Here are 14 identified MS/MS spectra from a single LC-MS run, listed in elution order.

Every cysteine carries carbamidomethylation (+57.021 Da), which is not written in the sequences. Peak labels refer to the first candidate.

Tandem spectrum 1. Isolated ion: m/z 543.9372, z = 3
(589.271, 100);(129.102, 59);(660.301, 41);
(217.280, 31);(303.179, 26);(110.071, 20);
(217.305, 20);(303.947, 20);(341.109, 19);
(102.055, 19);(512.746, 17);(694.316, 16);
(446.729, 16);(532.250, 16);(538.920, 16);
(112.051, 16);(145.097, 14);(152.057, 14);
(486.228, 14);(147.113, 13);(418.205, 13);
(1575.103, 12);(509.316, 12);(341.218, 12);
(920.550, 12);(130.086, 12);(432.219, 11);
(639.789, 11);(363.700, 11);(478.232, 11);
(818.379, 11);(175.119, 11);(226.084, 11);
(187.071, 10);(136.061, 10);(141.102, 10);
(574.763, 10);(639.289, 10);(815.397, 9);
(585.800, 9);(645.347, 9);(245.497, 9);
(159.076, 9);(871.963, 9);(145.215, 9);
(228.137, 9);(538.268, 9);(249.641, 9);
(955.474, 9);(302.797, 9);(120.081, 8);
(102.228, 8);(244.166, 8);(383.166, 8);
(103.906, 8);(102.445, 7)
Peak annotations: 147.113 (y1 +K), 244.166 (y2 +P), 341.218 (y3 +P), 228.137 (y4 2+ +N), 432.219 (y8 2+), 645.347 (y12 2+), 226.084 (b2 +(pyro)-QN), 341.109 (b3 +D), 129.102 (y1-H2O), 130.086 (y1-NH3), 538.268 (p-NH3 3+), 815.397 (p 2+), 110.071 (Imm-H)
Top hit: (pyro)-QNDAQVKPSSHNPPK
Certainty: 0.99
Mods: cyclisation to pyroglutamate on the N-terminus
Chemical formula: C69H108N22O24
Calculated monoisotopic mass: 1628.7907 Da

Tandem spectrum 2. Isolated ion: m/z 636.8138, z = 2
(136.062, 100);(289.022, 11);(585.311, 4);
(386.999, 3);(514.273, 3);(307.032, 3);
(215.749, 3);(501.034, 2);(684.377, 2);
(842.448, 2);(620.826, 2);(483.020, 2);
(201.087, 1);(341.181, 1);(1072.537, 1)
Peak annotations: 514.273 (y5), 585.311 (y6 +A), 684.377 (y7 +V), 842.448 (y9 +SA), 1072.537 (y11 +TE), 201.087 (b2 +AE)
Top hit: AETESAVAGPQGR
Certainty: 0.90
Mods: none
Chemical formula: C51H85N17O21
Calculated monoisotopic mass: 1271.6106 Da

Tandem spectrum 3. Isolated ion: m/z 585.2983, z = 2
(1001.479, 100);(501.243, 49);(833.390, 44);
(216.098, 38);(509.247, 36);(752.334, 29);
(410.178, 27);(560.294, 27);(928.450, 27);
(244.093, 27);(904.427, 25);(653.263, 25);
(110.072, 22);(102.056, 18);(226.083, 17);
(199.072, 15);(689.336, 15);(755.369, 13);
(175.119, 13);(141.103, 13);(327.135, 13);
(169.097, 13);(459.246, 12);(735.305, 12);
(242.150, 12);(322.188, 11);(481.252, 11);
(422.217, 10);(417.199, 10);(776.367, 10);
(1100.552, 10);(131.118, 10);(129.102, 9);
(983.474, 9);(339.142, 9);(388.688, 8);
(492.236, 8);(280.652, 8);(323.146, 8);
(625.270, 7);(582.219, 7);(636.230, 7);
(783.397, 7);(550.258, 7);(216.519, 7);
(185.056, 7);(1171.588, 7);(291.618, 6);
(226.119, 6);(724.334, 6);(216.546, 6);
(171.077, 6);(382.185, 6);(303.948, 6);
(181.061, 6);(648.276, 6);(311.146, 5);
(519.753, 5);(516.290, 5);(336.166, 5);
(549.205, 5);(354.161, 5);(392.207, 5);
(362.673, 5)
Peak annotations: 175.119 (y1 +R), 516.290 (y5), 928.450 (y9), 242.150 (b2 +LQ), 519.753 (y10-H2O 2+), 102.056 (Imm-E)
Top hit: LQGPEEQAAAR
Certainty: 0.90
Mods: none
Chemical formula: C48H80N16O18
Calculated monoisotopic mass: 1168.5836 Da
Probable co-eluting peptide: NESGGHAVPAGSETHFR [z=3] - 244.093 (b2), 322.188 (y2), 459.246 (y3), 560.294 (y4), 653.263 (b7), 689.336 (y5), 752.334 (b8), 776.367 (y6), 833.390 (y7), 904.427 (y8), 1001.479 (y9), 1100.552 (y10), 1171.588 (y11)

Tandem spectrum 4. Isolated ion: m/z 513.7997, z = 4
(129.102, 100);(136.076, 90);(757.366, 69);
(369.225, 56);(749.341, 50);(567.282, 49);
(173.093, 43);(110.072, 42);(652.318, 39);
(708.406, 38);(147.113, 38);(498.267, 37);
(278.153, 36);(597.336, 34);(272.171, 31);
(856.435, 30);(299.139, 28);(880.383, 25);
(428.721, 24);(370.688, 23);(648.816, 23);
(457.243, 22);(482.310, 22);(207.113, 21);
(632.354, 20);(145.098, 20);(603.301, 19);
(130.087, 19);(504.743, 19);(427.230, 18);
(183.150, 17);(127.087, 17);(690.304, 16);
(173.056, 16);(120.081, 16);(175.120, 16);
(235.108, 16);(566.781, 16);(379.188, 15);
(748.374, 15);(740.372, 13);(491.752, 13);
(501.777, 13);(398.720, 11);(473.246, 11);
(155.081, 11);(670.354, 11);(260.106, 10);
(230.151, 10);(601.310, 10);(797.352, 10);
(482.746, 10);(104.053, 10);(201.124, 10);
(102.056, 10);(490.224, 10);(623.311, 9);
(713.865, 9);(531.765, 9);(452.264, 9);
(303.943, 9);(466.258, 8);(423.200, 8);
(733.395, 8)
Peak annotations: 175.120 (y1 +R), 272.171 (y2 +P), 498.267 (y4 +PE), 708.406 (y6 +PI), 452.264 (b4), 278.153 (b8 3+), 466.258 (b9 2+ +V), 501.777 (b10 2+ +A), 102.056 (Imm-E), 110.072 (Imm-H)
Top hit: KVSHHSGVVALTKPIPEPR
Certainty: 0.90
Mods: none
Chemical formula: C92H154N28O25
Calculated monoisotopic mass: 2051.1640 Da
Probable co-eluting peptide: TAVCDIPPR [z=2] - 173.093 (b2), 369.225 (y3), 482.310 (y4), 597.336 (y5), 757.366 (y6), 856.435 (y7)

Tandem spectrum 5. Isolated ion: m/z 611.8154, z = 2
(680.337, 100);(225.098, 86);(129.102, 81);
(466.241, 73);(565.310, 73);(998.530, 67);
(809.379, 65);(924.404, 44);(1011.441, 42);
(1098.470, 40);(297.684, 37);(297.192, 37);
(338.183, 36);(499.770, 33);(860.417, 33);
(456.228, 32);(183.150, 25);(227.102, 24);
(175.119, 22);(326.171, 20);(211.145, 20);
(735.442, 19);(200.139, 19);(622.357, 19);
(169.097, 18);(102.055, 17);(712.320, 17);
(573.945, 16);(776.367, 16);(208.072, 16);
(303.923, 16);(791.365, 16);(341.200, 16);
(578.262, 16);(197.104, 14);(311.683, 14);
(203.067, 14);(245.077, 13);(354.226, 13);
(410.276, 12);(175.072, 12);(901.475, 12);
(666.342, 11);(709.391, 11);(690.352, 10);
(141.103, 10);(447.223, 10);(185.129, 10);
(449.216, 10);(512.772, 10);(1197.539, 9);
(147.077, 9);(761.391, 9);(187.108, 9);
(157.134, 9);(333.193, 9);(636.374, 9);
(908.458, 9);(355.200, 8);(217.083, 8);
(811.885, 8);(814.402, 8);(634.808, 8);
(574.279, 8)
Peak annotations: 333.193 (y2 +WK), 901.475 (y7), 998.530 (y8 +P), 499.770 (y8 2+), 225.098 (b2 +SH), 761.391 (b7), 129.102 (y1-H2O), 197.104 (a2), 102.055 (Imm-E)
Top hit: SHPPTQLEWK
Certainty: 0.90
Mods: none
Chemical formula: C56H83N15O16
Calculated monoisotopic mass: 1221.6142 Da
Probable co-eluting peptide: LPAKPEVSSDEDVQYR [z=3] - 175.119 (y1), 211.145 (b2), 338.183 (y2), 410.276 (b4), 466.241 (y3), 565.310 (y4), 636.374 (b6), 680.337 (y5), 735.442 (b7), 809.379 (y6), 924.404 (y7), 1011.441 (y8), 1098.470 (y9), 1197.539 (y10)

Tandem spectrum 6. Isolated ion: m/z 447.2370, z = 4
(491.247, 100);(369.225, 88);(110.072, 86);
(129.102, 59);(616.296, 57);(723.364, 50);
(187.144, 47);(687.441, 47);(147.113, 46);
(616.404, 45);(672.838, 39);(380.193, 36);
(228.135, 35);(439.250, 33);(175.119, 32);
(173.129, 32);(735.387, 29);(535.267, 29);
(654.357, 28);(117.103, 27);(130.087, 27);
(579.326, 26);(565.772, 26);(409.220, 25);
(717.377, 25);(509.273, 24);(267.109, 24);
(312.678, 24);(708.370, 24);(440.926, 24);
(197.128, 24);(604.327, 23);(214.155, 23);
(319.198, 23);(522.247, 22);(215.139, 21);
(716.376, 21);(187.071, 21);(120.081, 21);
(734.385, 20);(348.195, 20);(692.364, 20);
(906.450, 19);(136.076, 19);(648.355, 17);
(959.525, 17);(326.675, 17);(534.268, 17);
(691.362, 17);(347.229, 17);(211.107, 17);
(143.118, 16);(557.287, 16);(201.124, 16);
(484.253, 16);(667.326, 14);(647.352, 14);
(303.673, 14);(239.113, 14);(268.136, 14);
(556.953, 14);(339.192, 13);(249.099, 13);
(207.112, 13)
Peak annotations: 175.119 (y1 +R), 906.450 (y8), 565.772 (y10 2+ +SH), 616.296 (y11 2+ +T), 672.838 (y12 2+ +L), 723.364 (y13 2+ +T), 228.135 (b2 +VQ), 211.107 (b2-NH3), 110.072 (Imm-H)
Top hit: VQITLTSHDCGGLTKR
Certainty: 0.99
Mods: only the fixed ones
Chemical formula: C74H128N24O25S
Calculated monoisotopic mass: 1784.9203 Da
Probable co-eluting peptide: IEHPGLSIGDTAK [z=3] - 147.113 (y1), 319.198 (y3), 380.193 (b3), 491.247 (y5), 534.268 (b5), 604.327 (y6), 647.352 (b6), 691.362 (y7), 734.385 (b7)

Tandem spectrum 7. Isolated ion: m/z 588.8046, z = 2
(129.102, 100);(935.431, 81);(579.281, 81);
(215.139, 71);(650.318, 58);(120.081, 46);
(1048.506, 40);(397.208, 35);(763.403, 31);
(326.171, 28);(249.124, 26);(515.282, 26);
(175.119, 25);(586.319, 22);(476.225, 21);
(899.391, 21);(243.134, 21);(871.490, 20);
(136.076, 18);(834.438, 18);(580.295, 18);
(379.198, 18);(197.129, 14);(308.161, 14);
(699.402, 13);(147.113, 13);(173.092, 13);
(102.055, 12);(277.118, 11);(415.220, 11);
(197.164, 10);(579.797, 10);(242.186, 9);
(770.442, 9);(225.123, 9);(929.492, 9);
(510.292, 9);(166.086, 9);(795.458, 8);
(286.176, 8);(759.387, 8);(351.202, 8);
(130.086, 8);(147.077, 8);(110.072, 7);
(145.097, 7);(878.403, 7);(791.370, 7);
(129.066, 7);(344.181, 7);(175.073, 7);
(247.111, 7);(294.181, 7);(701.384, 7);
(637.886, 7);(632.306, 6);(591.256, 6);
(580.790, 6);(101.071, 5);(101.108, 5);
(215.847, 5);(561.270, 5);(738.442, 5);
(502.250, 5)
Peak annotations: 175.119 (y1 +R), 476.225 (y3 +WD), 591.256 (y4 +D), 791.370 (y6 +SL), 878.403 (y7 +S), 935.431 (y8 +G), 1048.506 (y9 +L), 242.186 (b2 +KL), 701.384 (b7), 101.108 (a1), 579.797 (p-H2O 2+), 580.295 (p-NH3 2+)
Top hit: KLGSSLDWDR
Certainty: 0.99
Mods: none
Chemical formula: C51H81N15O17
Calculated monoisotopic mass: 1175.5935 Da
Probable co-eluting peptide: EITALAPSTM(ox)K [z=2] - 147.113 (y1), 243.134 (b2), 344.181 (b3), 415.220 (b4), 579.281 (y5), 650.318 (y6), 763.403 (y7), 834.438 (y8)

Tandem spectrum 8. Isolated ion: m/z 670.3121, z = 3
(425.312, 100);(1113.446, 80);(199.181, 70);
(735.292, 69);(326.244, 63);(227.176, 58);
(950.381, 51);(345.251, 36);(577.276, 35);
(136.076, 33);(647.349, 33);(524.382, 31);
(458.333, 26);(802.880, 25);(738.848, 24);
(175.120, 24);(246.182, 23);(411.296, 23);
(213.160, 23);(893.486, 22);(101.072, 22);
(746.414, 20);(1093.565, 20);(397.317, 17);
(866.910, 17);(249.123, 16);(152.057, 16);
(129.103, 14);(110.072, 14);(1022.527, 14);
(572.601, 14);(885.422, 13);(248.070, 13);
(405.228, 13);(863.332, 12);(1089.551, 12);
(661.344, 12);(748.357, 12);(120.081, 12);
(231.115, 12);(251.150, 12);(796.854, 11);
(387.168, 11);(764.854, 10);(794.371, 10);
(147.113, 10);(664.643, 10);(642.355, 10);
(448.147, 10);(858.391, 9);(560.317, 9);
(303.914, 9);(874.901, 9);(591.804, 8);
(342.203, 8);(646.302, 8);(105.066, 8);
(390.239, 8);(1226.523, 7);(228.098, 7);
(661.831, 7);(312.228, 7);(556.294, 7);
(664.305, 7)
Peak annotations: 175.120 (y1 +R), 1089.551 (y9), 738.848 (y12 2+ +SNW), 802.880 (y13 2+ +Q), 866.910 (y14 2+ +Q), 794.371 (y13-NH3 2+), 858.391 (y14-NH3 2+), 387.168 (b3-H2O), 249.123 (a2), 664.305 (p-H2O 3+), 664.643 (p-NH3 3+), 101.072 (Imm-Q), 110.072 (Imm-H), 120.081 (Imm-F)
Top hit: EFQQSNWHTVGCGFRR
Certainty: 0.90
Mods: only the fixed ones
Chemical formula: C87H125N29O25S
Calculated monoisotopic mass: 2007.9122 Da
Probable co-eluting peptide: SCAEFVSGSQLR [z=2] - 248.070 (b2), 448.147 (b4), 560.317 (y5), 647.349 (y6), 746.414 (y7), 893.486 (y8), 1022.527 (y9), 1093.565 (y10)

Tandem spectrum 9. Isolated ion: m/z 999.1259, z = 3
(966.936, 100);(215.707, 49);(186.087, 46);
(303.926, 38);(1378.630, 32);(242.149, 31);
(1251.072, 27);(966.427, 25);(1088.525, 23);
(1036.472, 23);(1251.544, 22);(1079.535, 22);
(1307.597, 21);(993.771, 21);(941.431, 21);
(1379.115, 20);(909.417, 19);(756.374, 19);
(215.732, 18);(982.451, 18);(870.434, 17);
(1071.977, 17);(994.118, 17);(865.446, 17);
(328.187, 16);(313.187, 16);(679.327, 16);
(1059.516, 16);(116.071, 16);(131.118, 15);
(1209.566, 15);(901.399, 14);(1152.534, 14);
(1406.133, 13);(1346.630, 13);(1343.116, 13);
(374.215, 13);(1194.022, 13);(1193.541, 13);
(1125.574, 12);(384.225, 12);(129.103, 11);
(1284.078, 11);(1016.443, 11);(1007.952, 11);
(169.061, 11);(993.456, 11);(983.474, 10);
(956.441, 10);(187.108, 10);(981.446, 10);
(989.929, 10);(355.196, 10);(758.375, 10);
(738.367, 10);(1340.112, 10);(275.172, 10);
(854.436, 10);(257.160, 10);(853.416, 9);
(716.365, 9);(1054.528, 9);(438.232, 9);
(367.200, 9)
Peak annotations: 275.172 (y2 +QK), 438.232 (y3 +Y), 865.446 (y7), 1079.535 (y9 +DV), 1059.516 (y18 2+), 1152.534 (y20 2+ +AD), 1209.566 (y21 2+ +N), 1340.112 (y23 2+ +NF), 186.087 (b2 +GQ), 1016.443 (b18 2+), 129.103 (y1-H2O), 257.160 (y2-H2O), 169.061 (b2-NH3), 993.456 (p-NH3 3+)
Top hit: GQMNFNADSSQHKDENIDVAENLYQK
Certainty: 0.90
Mods: none
Chemical formula: C125H191N37O47S
Calculated monoisotopic mass: 2994.3414 Da

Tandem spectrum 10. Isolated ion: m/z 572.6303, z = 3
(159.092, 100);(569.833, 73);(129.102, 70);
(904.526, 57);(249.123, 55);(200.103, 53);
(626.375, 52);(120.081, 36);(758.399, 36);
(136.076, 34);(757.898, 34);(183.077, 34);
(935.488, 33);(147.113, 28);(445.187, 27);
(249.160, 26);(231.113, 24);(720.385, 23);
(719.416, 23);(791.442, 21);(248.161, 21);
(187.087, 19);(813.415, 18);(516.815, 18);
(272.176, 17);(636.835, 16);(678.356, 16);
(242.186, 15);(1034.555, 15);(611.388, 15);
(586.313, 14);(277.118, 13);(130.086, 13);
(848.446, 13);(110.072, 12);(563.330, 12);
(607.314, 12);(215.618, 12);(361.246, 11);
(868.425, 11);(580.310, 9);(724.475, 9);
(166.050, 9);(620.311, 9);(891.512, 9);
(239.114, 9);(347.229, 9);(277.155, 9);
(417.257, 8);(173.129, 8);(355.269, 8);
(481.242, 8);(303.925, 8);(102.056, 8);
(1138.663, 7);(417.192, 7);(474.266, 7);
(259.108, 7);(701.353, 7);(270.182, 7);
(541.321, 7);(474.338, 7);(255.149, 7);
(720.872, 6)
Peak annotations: 147.113 (y1 +K), 417.257 (y4 +GGR), 848.446 (y8), 620.311 (y11 2+ +DYL), 277.155 (b2 +LY), 129.102 (y1-H2O), 130.086 (y1-NH3), 249.160 (a2), 136.076 (Imm-Y)
Top hit: LYTVDYLSNMVGGRK
Certainty: 0.90
Mods: none
Chemical formula: C76H122N20O23S
Calculated monoisotopic mass: 1714.8712 Da
Probable co-eluting peptide: EFWLGNDKIHLLTK [z=3] - 248.161 (y2), 277.118 (b2), 361.246 (y3), 611.388 (y5), 724.475 (y6), 1138.663 (y10)

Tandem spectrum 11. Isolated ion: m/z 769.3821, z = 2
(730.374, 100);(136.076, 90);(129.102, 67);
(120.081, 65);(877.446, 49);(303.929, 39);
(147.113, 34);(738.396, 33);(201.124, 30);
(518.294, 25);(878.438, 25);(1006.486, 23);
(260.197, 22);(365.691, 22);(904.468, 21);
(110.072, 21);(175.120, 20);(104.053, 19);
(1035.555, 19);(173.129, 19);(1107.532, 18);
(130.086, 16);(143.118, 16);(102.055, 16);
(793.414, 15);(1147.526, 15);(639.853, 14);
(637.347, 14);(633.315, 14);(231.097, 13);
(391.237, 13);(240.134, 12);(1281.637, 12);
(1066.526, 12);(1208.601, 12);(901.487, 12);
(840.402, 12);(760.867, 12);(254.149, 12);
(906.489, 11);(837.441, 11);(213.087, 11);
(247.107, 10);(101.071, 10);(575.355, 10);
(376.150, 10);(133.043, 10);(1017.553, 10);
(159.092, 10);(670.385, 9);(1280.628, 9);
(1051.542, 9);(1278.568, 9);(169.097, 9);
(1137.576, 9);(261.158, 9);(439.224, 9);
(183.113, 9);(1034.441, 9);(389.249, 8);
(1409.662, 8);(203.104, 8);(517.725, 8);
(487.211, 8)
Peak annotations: 147.113 (y1 +K), 260.197 (y2 +L), 391.237 (y3 +M), 575.355 (y5 +AL), 1051.542 (y9), 1280.628 (y11 +ND), 1409.662 (y12 +E), 487.211 (b4), 1034.441 (b9), 517.725 (b9 2+), 1147.526 (b10 +L), 1278.568 (b11 +M), 129.102 (y1-H2O), 130.086 (y1-NH3), 240.134 (b2-H2O), 760.867 (p-NH3 2+), 102.055 (Imm-E), 104.053 (Imm-M), 120.081 (Imm-F), 1281.637 (y11 isotope)
Top hit: KENDDVFDALMLK
Certainty: 0.99
Mods: none
Chemical formula: C67H108N16O23S
Calculated monoisotopic mass: 1536.7494 Da

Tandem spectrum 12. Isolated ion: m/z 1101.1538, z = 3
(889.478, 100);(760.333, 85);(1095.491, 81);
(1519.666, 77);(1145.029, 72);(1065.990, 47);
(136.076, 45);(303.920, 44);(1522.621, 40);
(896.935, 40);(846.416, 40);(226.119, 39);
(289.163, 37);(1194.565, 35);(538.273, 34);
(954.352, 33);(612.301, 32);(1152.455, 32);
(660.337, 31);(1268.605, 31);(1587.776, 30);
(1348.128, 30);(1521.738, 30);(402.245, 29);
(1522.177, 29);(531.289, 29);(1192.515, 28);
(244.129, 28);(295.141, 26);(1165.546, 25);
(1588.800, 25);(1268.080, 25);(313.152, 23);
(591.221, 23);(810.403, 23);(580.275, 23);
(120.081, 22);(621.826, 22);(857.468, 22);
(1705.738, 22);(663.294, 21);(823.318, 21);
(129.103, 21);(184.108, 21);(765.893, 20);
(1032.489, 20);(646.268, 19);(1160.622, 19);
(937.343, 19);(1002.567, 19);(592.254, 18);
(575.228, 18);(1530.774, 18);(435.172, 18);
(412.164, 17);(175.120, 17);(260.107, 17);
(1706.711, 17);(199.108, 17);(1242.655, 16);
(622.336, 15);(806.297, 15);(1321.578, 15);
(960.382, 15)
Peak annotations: 538.273 (y4), 896.935 (y15 2+), 1145.029 (y19 2+), 1194.565 (y20 2+ +V), 1268.080 (y21 2+ +F), 1348.128 (y22 2+ +C), 1522.177 (y25 2+ +GYQ), 129.103 (y1-H2O), 1095.491 (p-NH3 3+), 295.141 (PSQ-H2O internal), 313.152 (PSQ internal), 120.081 (Imm-F), 136.076 (Imm-Y)
Top hit: (pyro)-QM(ox)GYQCFVSFFDLRDPSQIDSNEPYMK
Certainty: 0.90
Mods: cyclisation to pyroglutamate on the N-terminus and oxidation on M2
Chemical formula: C146H209N35O47S3
Calculated monoisotopic mass: 3300.4202 Da
Probable co-eluting peptide: KLVETVACGGNLLMNIGPTGDGTIPVIFEER [z=3] - 175.120 (y1), 580.275 (y4), 889.478 (y7), 1002.567 (y8), 1242.655 (b12), 1530.774 (y14)

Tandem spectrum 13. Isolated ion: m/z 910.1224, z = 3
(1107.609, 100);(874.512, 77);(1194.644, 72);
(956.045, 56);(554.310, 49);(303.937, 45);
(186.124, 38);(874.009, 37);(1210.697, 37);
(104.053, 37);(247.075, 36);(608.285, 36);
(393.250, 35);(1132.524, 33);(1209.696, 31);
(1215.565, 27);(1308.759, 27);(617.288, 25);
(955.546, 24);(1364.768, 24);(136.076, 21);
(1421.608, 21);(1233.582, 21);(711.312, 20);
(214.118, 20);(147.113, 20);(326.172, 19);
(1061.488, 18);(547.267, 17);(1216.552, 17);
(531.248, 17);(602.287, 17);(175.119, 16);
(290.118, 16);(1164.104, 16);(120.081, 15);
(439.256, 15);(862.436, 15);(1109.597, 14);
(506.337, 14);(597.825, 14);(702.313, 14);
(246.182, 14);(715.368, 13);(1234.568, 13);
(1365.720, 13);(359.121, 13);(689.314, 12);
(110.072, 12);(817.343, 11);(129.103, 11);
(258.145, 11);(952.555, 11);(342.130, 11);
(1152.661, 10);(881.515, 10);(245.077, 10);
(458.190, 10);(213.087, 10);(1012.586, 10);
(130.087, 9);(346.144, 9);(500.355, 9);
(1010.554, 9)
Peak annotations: 147.113 (y1 +K), 246.182 (y2 +V), 393.250 (y3 +F), 506.337 (y4 +I), 881.515 (y7 +DFL), 1010.554 (y8 +E), 1107.609 (y9 +P), 554.310 (y9 2+), 1194.644 (y10 +S), 597.825 (y10 2+), 547.267 (b4), 1061.488 (b9), 531.248 (b9 2+), 1132.524 (b10 +A), 1233.582 (b11 +T), 617.288 (b11 2+), 129.103 (y1-H2O), 130.087 (y1-NH3), 1215.565 (b11-H2O), 1216.552 (b11-NH3), 608.285 (b11-H2O 2+), 702.313 (b13-H2O 2+), 245.077 (ED internal), 258.145 (GLS internal), 290.118 (TMG internal), 342.130 (PED internal), 602.287 (PEDFL internal), 715.368 (PEDFLI internal), 104.053 (Imm-M), 110.072 (Imm-H), 120.081 (Imm-F), 136.076 (Imm-Y)
Top hit: VYFHPMTNAATMGLSPEDFLIFVK
Certainty: 0.99
Mods: none
Chemical formula: C128H190N28O34S2
Calculated monoisotopic mass: 2727.3441 Da

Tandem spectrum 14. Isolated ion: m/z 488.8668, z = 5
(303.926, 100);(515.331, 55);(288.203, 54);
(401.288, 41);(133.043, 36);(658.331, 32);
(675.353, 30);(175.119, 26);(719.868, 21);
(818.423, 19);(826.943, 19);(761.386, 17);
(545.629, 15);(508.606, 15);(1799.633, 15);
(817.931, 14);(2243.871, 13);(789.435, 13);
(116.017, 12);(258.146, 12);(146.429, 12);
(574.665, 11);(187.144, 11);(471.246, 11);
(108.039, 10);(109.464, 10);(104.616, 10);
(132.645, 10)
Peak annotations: 175.119 (y1 +R), 288.203 (y2 +I), 401.288 (y3 +L), 515.331 (y4 +N), 719.868 (b12 2+), 826.943 (b14 2+ +LT), 658.331 (y5-NH3), 817.931 (b14-H2O 2+), 818.423 (b14-NH3 2+), 258.146 (KE internal), 133.043 (Imm-C(cam))
Top hit: KNHSPDEFKELILTLCNLIR
Certainty: 0.90
Mods: only the fixed ones
Chemical formula: C108H178N30O32S
Calculated monoisotopic mass: 2439.2944 Da

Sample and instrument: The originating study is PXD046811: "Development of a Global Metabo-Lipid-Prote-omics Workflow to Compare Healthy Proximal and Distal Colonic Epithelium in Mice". The sample under study is from Mus musculus. The sample: genotype: wild type; health: healthy. Protease for the digest: trypsin. Instrument = Q Exactive HF-X; fragmentation = HCD.